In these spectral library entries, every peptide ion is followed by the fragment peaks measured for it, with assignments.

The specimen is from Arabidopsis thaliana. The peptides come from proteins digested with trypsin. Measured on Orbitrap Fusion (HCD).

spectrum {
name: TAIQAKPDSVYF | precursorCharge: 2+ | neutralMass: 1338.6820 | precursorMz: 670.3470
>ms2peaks
101.0709,3 (Imm-Q)
110.0712,3
120.0805,18 (Imm-F)
129.1019,8
136.0755,100 (Imm-Y)
136.0876,4
145.0970,12 (a2)
166.0862,22 (y1)
173.0921,20 (b2)
175.1187,3
181.6193,6
181.6392,6
200.1398,3 (internal AK)
206.0818,2
235.1444,3
242.1498,8 (internal IQ)
282.1098,3
283.1405,3
283.2018,4
286.1770,7 (b3)
310.1892,3
312.1234,4
313.1878,6 (internal AIQ)
328.1975,3 (internal QAK)
329.1502,33 (y2)
353.1833,3
355.1609,2
371.1946,3
372.1880,3
381.1768,3
399.1896,10 (internal PDSV)
406.2400,4
414.2361,6 (b4)
443.2623,2
467.2575,2 (b5-H2O)
468.2428,3 (b5-NH3)
485.2737,11 (b5)
509.2744,4
527.2838,13
557.2675,7
562.2504,4 (internal PDSVY)
598.3223,9
613.3670,4 (b6)
621.2620,3
681.3527,2
690.3480,5
708.3707,3
709.3484,6
726.3777,11
727.3309,7 (y6)
839.4654,10
855.4273,6 (y7)
871.4241,3
894.4645,6 (b9-H2O)
912.4805,11 (b9)
926.4615,7 (y8)
948.7017,2
983.5377,3
993.5383,6 (b10-H2O)
1011.5510,21 (b10)
1036.5203,3 (y9-H2O)
1037.4938,5 (y9-NH3)
1054.5220,4 (y9)
1174.6356,3
}
Match probability: 0.99